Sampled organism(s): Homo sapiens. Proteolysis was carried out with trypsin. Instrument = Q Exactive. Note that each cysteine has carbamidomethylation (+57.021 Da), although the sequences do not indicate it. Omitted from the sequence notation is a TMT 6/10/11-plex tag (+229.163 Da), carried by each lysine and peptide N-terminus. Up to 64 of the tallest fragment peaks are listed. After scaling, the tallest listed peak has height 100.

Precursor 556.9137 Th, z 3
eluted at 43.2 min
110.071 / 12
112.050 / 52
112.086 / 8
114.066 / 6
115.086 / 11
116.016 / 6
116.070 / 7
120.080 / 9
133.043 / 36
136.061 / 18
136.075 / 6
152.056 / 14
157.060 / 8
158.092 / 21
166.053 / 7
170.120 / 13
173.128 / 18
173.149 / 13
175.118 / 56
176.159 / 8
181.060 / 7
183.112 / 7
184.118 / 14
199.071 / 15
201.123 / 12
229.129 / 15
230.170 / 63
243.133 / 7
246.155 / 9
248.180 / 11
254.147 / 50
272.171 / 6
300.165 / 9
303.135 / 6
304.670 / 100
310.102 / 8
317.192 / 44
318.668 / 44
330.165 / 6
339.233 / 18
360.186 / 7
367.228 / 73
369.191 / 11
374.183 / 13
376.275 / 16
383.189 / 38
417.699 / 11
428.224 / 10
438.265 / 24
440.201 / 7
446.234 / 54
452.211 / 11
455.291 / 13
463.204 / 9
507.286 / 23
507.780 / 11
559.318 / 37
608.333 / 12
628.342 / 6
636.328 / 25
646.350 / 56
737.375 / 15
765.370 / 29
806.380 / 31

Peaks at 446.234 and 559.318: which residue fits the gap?
The separation is 113.084, consistent with leucine or isoleucine (L/I) at residue mass 113.084.

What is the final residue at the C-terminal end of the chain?
Arginine [R].

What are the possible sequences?
HAS[Phospho]EECSLEAAR [very strong]

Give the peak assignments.
  110.071 imm H
  112.086 imm R-NH3
  133.043 imm C(cam)
  158.092 y1-NH3
  173.128 internal SL-CO
  175.118 y1
  183.112 internal SL-H2O
  184.118 b1 2+
  201.123 internal SL
  229.129 y2-NH3
  230.170 cleaved tag
  243.133 internal LE
  246.155 y2
  254.147 b3-H3PO4 2+
  300.165 y3-NH3
  303.135 b3 2+
  317.192 y3
  318.668 b4-H3PO4 2+
  330.165 internal SLE
  339.233 a1
  367.228 b1
  383.189 b5-H3PO4 2+
  428.224 y4-H2O
  438.265 b2
  446.234 y4
  463.204 b6-H3PO4 2+
  507.286 b3-H3PO4
  559.318 y5
  628.342 y6-H2O
  636.328 b4-H3PO4
  646.350 y6
  765.370 b5-H3PO4
  806.380 y7

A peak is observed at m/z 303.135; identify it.
mz=303.135; ion=b3 2+; description=the first 3 residues (HAS), charge 2+

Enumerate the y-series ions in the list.
y1, y2, y3, y4, y5, y6 and y7.

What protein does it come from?
Structure-specific endonuclease subunit SLX4 (SLX4, Q8IY92), residues 226 to 237.